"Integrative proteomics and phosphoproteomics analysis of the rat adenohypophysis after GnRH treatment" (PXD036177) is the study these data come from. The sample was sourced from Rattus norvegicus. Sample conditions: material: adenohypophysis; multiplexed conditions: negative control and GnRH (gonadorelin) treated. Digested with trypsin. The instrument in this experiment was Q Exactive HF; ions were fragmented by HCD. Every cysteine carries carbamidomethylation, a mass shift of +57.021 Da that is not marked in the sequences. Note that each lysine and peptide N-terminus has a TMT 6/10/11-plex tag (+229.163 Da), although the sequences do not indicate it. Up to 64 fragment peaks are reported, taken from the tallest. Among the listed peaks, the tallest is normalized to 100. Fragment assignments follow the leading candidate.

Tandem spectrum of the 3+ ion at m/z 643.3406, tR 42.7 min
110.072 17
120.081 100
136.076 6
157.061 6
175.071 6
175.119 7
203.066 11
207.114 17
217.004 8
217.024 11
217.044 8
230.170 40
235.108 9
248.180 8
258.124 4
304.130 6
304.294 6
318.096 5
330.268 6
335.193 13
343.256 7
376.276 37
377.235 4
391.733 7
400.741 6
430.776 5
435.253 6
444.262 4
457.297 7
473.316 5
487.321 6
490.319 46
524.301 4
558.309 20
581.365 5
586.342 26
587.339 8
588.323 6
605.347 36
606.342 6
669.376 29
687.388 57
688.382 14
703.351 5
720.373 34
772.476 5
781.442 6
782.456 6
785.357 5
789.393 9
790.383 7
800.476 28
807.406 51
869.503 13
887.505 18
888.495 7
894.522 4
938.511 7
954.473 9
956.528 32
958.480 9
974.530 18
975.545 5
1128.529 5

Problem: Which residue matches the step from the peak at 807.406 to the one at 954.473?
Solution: The gap equals 147.067 and corresponds to phenylalanine (F), which has a residue mass of 147.068.

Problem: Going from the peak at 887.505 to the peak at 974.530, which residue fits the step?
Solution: The gap amounts to 87.025; the matching residue is serine (S) at residue mass 87.032.

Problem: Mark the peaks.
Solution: 376.276 y(1) +K | 490.319 y(2) +N | 605.347 y(3) +D | 720.373 y(4) +D | 807.406 y(5) +S | 954.473 y(6) +F | 1128.529 y(8) +SS | 343.256 b(1) +L | 457.297 b(2) +N | 586.342 b(3) +E | 687.388 b(4) +T | 800.476 b(5) +L | 887.505 b(6) +S | 974.530 b(7) +S | 587.339 y(3)-H2O | 588.323 y(3)-NH3 | 703.351 y(4)-NH3 | 789.393 y(5)-H2O | 790.383 y(5)-NH3 | 669.376 b(4)-H2O | 782.456 b(5)-H2O | 869.503 b(6)-H2O | 956.528 b(7)-H2O | 772.476 a(5) | 157.061 internal-SS-H2O | 175.071 internal-SS | 203.066 internal-SD | 207.114 internal-SF-CO | 235.108 internal-SF | 318.096 internal-SDD | 120.081 immonium F | 230.170 tag ion

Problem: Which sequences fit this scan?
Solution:
1. LNETLSSFSDDNK - very high